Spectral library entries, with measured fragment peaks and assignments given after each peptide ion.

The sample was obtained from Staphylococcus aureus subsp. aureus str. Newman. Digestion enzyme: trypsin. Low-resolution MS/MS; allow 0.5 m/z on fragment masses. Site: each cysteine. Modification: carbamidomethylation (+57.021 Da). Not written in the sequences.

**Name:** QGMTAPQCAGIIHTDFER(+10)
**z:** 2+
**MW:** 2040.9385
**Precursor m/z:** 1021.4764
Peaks
366.2=3
383.1=6
454.2=5
457.0=3
461.3=15 "y3"
462.3=4 "y3 iso1"
570.0=3
576.2=6 "y4"
599.3=4
624.3=4
627.3=5
641.4=4
677.3=19 "y5"
678.3=3 "y5 iso1"
737.3=5
740.5=6
741.4=3
754.4=3
759.9=2
777.6=100 "y13++"
796.4=4 "y6-H2O"
812.8=12 "y14++"
813.5=16
814.4=37 "y6"
815.5=13 "y6 iso1"
857.5=3 "b8-NH3"
863.5=8 "y15++"
910.5=3 "y7-NH3"
927.5=31 "y7"
928.6=16 "y7 iso1"
929.6=7
957.9=5
958.8=5
985.2=4
991.1=7
1003.9=70
1004.6=61
1012.5=16 "prec-H2O++"
1013.1=17
1040.5=3 "y8"
1097.6=17 "y9"
1098.5=11 "y9 iso1"
1168.8=8 "y10"
1169.8=6 "y10 iso1"
1210.7=4 "b12-H2O"
1228.5=3 "b12"
1229.5=2 "b12 iso1"
1328.8=11 "y11"
1329.7=5 "y11 iso1"
1348.8=5 "b13-NH3"
1349.8=6
1365.9=2
1449.8=6
1450.7=3
1456.9=3
1553.8=38 "y13"
1554.8=37 "y13 iso1"
1563.7=3 "b15-H2O"
1564.9=17
1565.8=11
1624.9=3
1713.0=3
1841.0=3 "b17-NH3"
1842.0=4 "b17-NH3 iso1"
//
Estimated probability: 99%

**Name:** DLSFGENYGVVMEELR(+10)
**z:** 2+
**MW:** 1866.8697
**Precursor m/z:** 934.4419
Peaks
298.2=6
427.3=11 "y3"
445.2=5 "b4-H2O"
538.4=4 "y4-H2O"
556.3=24 "y4"
611.4=5
631.3=4 "b6-H2O"
649.3=6 "b6"
663.5=4
677.8=4
686.3=12
687.4=73 "y5"
698.4=4
746.5=6 "b7-NH3"
767.8=6
777.0=36 "y13++"
778.2=8
785.3=11
786.5=100 "y6"
811.3=10
812.0=8
819.7=8
820.4=33 "y14++"
863.3=7
872.7=7
885.6=17 "y7"
907.7=8
908.5=16 "b8-H2O"
909.4=14
916.0=8
916.8=32
942.6=46 "y8"
966.6=4 "b9-NH3"
983.4=4 "b9"
1047.6=8
1049.4=6
1064.4=14
1065.5=20 "b10-NH3"
1082.5=23 "b10"
1104.5=6
1105.6=47 "y9"
1107.0=16
1107.7=5
1163.5=10 "b11-H2O"
1164.6=19 "b11-NH3"
1165.7=5 "b11-NH3 iso1"
1167.8=4
1181.6=28 "b11"
1182.6=5 "b11 iso1"
1188.8=30
1219.7=38 "y10"
1221.7=5
1245.4=18
1270.8=4
1287.4=4
1295.0=15
1295.8=4
1312.7=12 "b12"
1348.7=10 "y11"
1405.8=36 "y12"
1406.6=4 "y12 iso1"
1441.7=6 "b13"
1552.8=6
1683.8=4 "b15"
//
Estimated probability: 99%

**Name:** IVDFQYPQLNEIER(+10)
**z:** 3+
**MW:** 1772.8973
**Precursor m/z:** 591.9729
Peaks
185.2=4
203.1=3
213.2=9 "b2"
215.1=3
225.2=4
226.2=4
242.2=3
263.2=3
270.2=4
277.2=3
300.2=11 "a3"
321.2=3
328.4=4 "b3"
345.3=4
352.4=4
364.2=5
370.5=5
414.8=10
427.3=15 "y3"
432.4=12 "b7++"
447.2=8
460.4=8
470.9=13
476.5=16
496.2=16
504.7=100 "y8++"
552.9=21 "b9++"
556.5=19 "y4"
563.4=22
573.4=28
574.4=66
575.4=21
580.3=32
582.6=47
635.4=7
640.3=8
642.6=9
666.9=9
670.3=41 "y5"
671.5=8 "y5 iso1"
720.1=9
722.5=10
723.7=9
763.6=11
764.7=28
765.7=22
766.5=44 "b6"
781.7=13 "y12++"
783.6=19 "y6"
793.3=19
794.2=16
821.3=11
824.3=6
830.6=12
894.8=4
898.8=3
911.7=4 "y7"
914.7=6
930.7=4
936.8=4
975.5=4
991.5=15 "b8"
1008.7=9 "y8"
1104.8=5 "b9"
//
Estimated probability: 99%

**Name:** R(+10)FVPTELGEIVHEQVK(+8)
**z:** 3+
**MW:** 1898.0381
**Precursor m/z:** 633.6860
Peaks
304.3=4
313.4=4
314.3=5 "b2"
322.2=13
349.4=11
362.1=5
374.3=6 "y6++"
405.6=10
413.3=7 "b3"
427.2=12
431.0=9 "y7++"
432.0=7
440.4=23
441.4=10
449.5=13
496.6=10 "y13+++"
511.3=10 "y4"
512.3=8
520.4=13 "b9++"
523.7=12
533.3=12
540.4=17
574.2=18
576.7=17
611.5=21 "b5"
615.6=22
624.2=43
624.9=24
626.4=16 "b11++"
648.5=22 "y5"
697.4=28
698.5=22
703.6=20
707.7=44
740.4=29 "b6"
747.4=33 "y6"
757.3=19
760.6=100
761.5=16
810.4=16
814.3=29
815.1=12
817.2=54
823.8=17 "b14++"
853.6=16 "b7"
860.6=96 "y7"
861.6=31 "y7 iso1"
873.0=21 "b15++"
892.3=21
897.6=11
917.2=26
918.3=13
939.6=7
952.7=5
971.7=6 "y8-H2O"
974.7=11
1039.7=21 "b9"
1040.7=4 "b9 iso1"
1046.8=10 "y9"
1073.9=5
1081.8=7
1152.7=6 "b10"
1153.6=4 "b10 iso1"
1251.8=6 "b11"
//
Estimated probability: 99%